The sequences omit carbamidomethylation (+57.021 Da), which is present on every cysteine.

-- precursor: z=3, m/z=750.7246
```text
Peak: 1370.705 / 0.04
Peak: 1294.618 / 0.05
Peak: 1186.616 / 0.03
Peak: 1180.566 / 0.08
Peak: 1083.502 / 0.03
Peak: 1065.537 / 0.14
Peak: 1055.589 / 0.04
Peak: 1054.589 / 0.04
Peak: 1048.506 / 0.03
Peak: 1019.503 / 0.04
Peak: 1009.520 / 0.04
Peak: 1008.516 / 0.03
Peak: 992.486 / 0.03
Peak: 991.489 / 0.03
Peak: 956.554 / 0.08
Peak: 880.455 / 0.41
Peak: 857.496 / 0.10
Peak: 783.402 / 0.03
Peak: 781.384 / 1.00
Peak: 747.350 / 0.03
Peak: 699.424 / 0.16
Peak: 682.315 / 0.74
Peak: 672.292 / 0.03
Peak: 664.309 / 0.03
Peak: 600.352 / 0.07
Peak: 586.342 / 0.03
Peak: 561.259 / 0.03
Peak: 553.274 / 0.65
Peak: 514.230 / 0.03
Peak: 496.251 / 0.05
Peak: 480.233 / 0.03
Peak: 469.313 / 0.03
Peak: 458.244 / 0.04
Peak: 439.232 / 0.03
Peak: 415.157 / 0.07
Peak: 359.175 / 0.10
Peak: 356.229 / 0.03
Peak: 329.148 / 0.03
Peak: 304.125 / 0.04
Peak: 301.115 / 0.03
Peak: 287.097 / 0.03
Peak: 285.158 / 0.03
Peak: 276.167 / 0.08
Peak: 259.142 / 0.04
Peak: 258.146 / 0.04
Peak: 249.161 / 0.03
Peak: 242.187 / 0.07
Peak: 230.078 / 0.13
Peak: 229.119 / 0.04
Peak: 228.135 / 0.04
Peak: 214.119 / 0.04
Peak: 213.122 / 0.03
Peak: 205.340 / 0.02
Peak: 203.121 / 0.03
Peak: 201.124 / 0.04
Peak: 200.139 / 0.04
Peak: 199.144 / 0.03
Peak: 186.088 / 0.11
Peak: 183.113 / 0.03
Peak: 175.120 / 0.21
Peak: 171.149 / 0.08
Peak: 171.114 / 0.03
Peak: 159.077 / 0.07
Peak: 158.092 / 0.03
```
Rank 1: LKNLMVSAVNDGQVVEGGYTR
Confidence: confident
Lower-ranked matches: nothing close
Calculated monoisotopic mass: 2249.1474 Da
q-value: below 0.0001
Observed mass: 2249.152 Da
Order not shown by the fragments: L1-K2, S7-A8
Annotated peaks:
```text
Peak: 1370.705 / 0.04 <b(13)>
Peak: 1294.618 / 0.05 <y(12)>
Peak: 1186.616 / 0.03 <none>
Peak: 1180.566 / 0.08 <y(11)>
Peak: 1083.502 / 0.03 <none>
Peak: 1065.537 / 0.14 <y(10)>
Peak: 1055.589 / 0.04 <none>
Peak: 1054.589 / 0.04 <none>
Peak: 1048.506 / 0.03 <y(10)-NH3>
Peak: 1019.503 / 0.04 <none>
Peak: 1009.520 / 0.04 <none>
Peak: 1008.516 / 0.03 <y(9)>
Peak: 992.486 / 0.03 <y(9)-NH3 iso1>
Peak: 991.489 / 0.03 <y(9)-NH3>
Peak: 956.554 / 0.08 <b(9)>
Peak: 880.455 / 0.41 <y(8)>
Peak: 857.496 / 0.10 <b(8)>
Peak: 783.402 / 0.03 <none>
Peak: 781.384 / 1.00 <y(7)>
Peak: 747.350 / 0.03 <none>
Peak: 699.424 / 0.16 <b(6)>
Peak: 682.315 / 0.74 <y(6)>
Peak: 672.292 / 0.03 <none>
Peak: 664.309 / 0.03 <y(6)-H2O>
Peak: 600.352 / 0.07 <b(5)>
Peak: 586.342 / 0.03 <none>
Peak: 561.259 / 0.03 <none>
Peak: 553.274 / 0.65 <y(5)>
Peak: 514.230 / 0.03 <none>
Peak: 496.251 / 0.05 <y(4)>
Peak: 480.233 / 0.03 <none>
Peak: 469.313 / 0.03 <b(4)>
Peak: 458.244 / 0.04 <internal NLMV>
Peak: 439.232 / 0.03 <y(3)>
Peak: 415.157 / 0.07 <internal NDGQ>
Peak: 359.175 / 0.10 <internal NLM>
Peak: 356.229 / 0.03 <b(3)>
Peak: 329.148 / 0.03 <internal VND>
Peak: 304.125 / 0.04 <none>
Peak: 301.115 / 0.03 <internal DGQ>
Peak: 287.097 / 0.03 <internal NDG>
Peak: 285.158 / 0.03 <internal AVN>
Peak: 276.167 / 0.08 <y(2)>
Peak: 259.142 / 0.04 <y(2)-NH3>
Peak: 258.146 / 0.04 <internal VSA>
Peak: 249.161 / 0.03 <none>
Peak: 242.187 / 0.07 <b(2)>
Peak: 230.078 / 0.13 <internal ND>
Peak: 229.119 / 0.04 <internal VE>
Peak: 228.135 / 0.04 <internal NL>
Peak: 214.119 / 0.04 <internal VN>
Peak: 213.122 / 0.03 <none>
Peak: 205.340 / 0.02 <none>
Peak: 203.121 / 0.03 <none>
Peak: 201.124 / 0.04 <internal VE-CO>
Peak: 200.139 / 0.04 <internal NL-CO>
Peak: 199.144 / 0.03 <internal VV>
Peak: 186.088 / 0.11 <internal GQ>
Peak: 183.113 / 0.03 <none>
Peak: 175.120 / 0.21 <y(1)>
Peak: 171.149 / 0.08 <internal VV-CO>
Peak: 171.114 / 0.03 <internal AV>
Peak: 159.077 / 0.07 <internal SA>
Peak: 158.092 / 0.03 <y(1)-NH3>
```

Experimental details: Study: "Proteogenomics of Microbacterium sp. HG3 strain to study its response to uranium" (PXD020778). Taxonomy: Microbacterium sp. Conditions of this sample: strain: HG3. The digestion used trypsin. Acquired on Q Exactive HF.